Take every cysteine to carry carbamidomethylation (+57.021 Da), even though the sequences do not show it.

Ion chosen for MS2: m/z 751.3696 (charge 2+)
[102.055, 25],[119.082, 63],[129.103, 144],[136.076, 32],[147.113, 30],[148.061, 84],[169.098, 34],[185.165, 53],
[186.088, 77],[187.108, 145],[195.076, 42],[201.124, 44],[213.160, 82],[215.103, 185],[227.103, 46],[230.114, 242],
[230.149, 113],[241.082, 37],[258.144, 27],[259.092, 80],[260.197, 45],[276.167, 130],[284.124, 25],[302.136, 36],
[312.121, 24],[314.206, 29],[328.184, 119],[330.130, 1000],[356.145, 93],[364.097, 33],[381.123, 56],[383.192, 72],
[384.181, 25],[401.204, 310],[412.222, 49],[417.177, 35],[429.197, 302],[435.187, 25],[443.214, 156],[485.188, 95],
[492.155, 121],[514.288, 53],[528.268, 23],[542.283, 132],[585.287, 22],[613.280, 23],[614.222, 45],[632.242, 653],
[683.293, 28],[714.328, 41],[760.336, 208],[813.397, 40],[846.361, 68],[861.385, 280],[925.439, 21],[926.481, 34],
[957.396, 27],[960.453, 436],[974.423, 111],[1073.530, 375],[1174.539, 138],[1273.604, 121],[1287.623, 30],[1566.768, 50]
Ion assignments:
330.130	b(3)
632.242	y(5)
960.453	y(8)
1073.530	y(9)
401.204	a(4)
429.197	b(4)
861.385	y(7)
760.336	y(6)
215.103	b(2)
443.214	internal DDVI
187.108	a(2)
542.283	b(5)
328.184	internal DVI
230.149	internal TK
485.188	internal PEEE
356.145	internal PEE
148.061	y(1)
213.160	internal VI
259.092	y(2)-H2O
514.288	a(5)
185.165	internal VI-CO
227.103	internal PE
201.124	internal VT
302.136	a(3)
1287.623	y(11)
314.206	internal IVT
102.055	Imm-E
312.121	b(3)-H2O
528.268	y(9)-H2O^2
Possible peptides: {"VDDVIVTKPEEEE": "very high"}
Mods: none
Chemical formula: C64H104N14O27
Monoisotopic mass: 1500.7195 Da
Precursor mass error: +3.4 ppm
Share of listed intensity explained: 71%
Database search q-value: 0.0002
Organism: Trypanosoma brucei
Neutral mass: 1500.725 Da

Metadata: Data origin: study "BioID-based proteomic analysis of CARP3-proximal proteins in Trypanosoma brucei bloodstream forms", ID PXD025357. The sample analysed here came from Trypanosoma brucei. Recorded for this sample: material: cells; time: bloodstream form. Protein digestion was performed with trypsin. The mass spectrometer used for acquisition was Q Exactive. Multiply charged fragments may be listed at their singly charged m/z, since the data were charge-deconvoluted.